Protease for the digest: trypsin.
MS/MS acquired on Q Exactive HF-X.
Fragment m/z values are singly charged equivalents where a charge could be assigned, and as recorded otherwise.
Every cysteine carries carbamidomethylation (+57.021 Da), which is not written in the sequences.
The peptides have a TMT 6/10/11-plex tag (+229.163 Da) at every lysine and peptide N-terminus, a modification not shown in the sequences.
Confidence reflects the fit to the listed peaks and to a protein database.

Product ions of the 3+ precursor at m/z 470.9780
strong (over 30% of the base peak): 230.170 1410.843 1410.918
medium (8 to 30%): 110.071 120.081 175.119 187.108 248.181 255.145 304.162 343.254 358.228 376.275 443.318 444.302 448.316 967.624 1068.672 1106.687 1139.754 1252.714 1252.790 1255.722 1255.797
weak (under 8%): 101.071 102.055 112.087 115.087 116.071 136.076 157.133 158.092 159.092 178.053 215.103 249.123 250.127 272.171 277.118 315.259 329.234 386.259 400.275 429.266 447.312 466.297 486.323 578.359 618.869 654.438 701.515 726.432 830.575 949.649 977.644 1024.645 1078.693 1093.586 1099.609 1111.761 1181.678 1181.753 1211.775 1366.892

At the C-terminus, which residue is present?
Arginine, i.e. R.

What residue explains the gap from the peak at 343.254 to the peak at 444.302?
A gap of 101.048 fits threonine (T), residue mass 101.048.

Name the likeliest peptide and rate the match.
ITPIQKPR (prob. 99%)

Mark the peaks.
101.071,immonium Q
112.087,immonium R-17
158.092,y1-17
175.119,y1
230.170,whole tag
255.145,y2-17
272.171,y2
315.259,a1
343.254,b1
444.302,b2
654.438,b4
967.624,y6
1068.672,y7
1111.761,a6
1139.754,b6
1410.918,p

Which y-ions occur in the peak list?
y1, y2, y6 and y7.

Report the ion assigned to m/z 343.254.
mz=343.254; ion=b1; description=the first residue (I), charge 1+

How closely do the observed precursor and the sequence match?
With a calculated m/z of 470.9781, the error comes to -0.2 ppm.

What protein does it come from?
SWI/SNF-related matrix-associated actin-dependent regulator of chromatin subfamily A member 4 (SMARCA4, P51532), residues 352 to 359.